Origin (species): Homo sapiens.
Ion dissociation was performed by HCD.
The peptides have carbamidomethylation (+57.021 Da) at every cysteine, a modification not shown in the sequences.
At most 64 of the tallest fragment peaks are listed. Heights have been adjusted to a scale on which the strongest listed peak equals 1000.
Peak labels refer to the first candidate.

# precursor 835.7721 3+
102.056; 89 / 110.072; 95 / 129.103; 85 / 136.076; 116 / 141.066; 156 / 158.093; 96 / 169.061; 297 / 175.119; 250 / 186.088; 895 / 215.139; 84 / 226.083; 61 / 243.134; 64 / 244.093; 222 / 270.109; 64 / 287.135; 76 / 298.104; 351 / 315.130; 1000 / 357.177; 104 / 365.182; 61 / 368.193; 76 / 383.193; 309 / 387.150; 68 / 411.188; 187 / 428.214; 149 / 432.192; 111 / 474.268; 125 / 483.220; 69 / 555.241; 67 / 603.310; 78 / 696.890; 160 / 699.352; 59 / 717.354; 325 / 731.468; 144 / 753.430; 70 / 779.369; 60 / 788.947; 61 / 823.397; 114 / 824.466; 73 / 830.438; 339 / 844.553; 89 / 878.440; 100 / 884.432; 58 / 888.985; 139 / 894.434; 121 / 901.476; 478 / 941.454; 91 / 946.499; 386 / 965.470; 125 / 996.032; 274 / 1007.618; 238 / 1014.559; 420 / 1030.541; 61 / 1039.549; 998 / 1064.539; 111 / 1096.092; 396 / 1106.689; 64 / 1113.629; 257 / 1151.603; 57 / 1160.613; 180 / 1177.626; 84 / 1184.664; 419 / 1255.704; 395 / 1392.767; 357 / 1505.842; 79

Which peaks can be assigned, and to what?
175.119 is y_1, 474.268 is y_4, 603.310 is y_5, 717.354 is y_6, 830.438 is y_7, 901.476 is y_8, 1014.559 is y_9, 1113.629 is y_10, 1184.664 is y_11, 1255.704 is y_12, 1392.767 is y_13, 696.890 is y_13^2, 1505.842 is y_14, 753.430 is y_14^2, 788.947 is y_15^2, 824.466 is y_16^2, 888.985 is y_17^2, 946.499 is y_18^2, 996.032 is y_19^2, 1039.549 is y_20^2, 1096.092 is y_21^2, 1160.613 is y_22^2, 186.088 is b_2, 315.130 is b_3, 428.214 is b_4, 1030.541 is y_20-H2O^2, 1151.603 is y_22-H2O^2, 169.061 is b_2-NH3, 298.104 is b_3-NH3, 411.188 is b_4-NH3, 158.093 is a_2, 287.135 is a_3, 215.139 is EL-CO internal, 226.083 is NE-H2O internal, 243.134 is EL internal, 244.093 is NE internal, 357.177 is NEL internal, 387.150 is DEAA internal, 102.056 is imm(E), 110.072 is imm(H)

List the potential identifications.
ANELSVDEAALHAAVIAINEAIDR, probability 99%

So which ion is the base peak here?
The peak at m/z 315.130 comes from b_3, that is, the first 3 residues (ANE), charge 1+.